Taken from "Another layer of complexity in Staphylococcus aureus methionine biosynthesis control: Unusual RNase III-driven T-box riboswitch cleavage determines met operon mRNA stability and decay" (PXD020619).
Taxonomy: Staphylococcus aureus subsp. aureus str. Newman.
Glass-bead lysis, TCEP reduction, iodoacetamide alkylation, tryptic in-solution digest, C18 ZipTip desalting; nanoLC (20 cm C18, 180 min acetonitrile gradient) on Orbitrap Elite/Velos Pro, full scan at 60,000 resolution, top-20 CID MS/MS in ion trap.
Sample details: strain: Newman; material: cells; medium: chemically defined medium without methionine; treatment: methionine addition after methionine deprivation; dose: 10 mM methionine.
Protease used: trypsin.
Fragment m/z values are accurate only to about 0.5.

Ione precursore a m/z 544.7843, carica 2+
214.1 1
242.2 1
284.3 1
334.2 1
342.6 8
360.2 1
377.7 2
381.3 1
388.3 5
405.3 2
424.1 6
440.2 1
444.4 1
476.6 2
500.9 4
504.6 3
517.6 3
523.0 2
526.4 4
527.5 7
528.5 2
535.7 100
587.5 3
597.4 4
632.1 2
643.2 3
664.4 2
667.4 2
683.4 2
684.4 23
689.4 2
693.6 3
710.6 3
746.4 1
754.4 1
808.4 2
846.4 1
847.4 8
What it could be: {"QIYPFNGNK[Label:13C(6)15N(2)]": "almost certain"}
Calculated mass: 1087.5542 Da; Precursor error: -0.1 ppm; Share of listed intensity explained: 66%; Backbone bonds with an ion: 3 of 8; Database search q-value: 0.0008; Protein match: Uncharacterized lipoprotein SAV2368 (SAV2368, Q99RQ9); Taxon: Staphylococcus aureus; Observed mass: 1087.554 Da
Peak assignments: 535.7 -> parent-H2O(2+), 684.4 -> y6, 847.4 -> y7, 342.6 -> y6(2+), 388.3 -> b3-NH3, 587.5 -> y5